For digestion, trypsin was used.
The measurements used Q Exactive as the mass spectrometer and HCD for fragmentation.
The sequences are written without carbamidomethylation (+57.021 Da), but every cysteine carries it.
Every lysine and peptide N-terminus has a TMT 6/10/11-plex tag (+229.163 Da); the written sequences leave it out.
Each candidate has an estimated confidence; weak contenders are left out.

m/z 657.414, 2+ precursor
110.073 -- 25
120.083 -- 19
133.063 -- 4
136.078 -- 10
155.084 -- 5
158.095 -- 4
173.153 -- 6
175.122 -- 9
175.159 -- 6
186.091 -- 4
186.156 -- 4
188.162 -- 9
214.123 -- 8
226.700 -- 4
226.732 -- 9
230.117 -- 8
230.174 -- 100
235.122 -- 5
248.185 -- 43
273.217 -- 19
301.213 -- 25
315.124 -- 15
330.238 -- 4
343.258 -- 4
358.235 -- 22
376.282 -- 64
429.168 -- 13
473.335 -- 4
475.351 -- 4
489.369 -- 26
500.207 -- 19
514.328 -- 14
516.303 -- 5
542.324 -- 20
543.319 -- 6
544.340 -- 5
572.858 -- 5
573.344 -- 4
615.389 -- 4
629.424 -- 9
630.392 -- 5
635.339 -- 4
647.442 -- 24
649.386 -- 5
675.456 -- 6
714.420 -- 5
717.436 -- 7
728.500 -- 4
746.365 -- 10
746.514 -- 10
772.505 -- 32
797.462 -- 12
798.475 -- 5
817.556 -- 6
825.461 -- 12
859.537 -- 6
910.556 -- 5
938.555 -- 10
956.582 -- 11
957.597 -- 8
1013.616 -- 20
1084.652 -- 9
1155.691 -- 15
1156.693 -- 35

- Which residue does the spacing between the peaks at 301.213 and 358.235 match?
  Measured gap 57.022 versus residue mass 57.021: a match to glycine (G).

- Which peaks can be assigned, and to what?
  376.282 y1
489.369 y2
675.456 y3
772.505 y4
859.537 y5
1013.616 y7
301.213 b1
358.235 b2
542.324 b4
825.461 b6
938.555 b7
273.217 a1
330.238 a2
514.328 a4
797.462 a6
910.556 a7
230.174 whole tag
543.319 b4 M+1
798.475 a6 M+1

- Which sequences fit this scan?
  #1 AGPSPWLK - high, 99%

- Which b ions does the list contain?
  b1, b2, b4, b6 and b7.

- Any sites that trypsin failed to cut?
  No, none.

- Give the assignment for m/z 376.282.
  The ion y1 gives the peak at m/z 376.282; it corresponds to the last residue (K), charge 1+.

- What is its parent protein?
  Probable phosphoribosylformylglycinamidine synthase, chloroplastic/mitochondrial (At1g74260, Q9M8D3), residues 1388 to 1395 (shared; other genes: 4).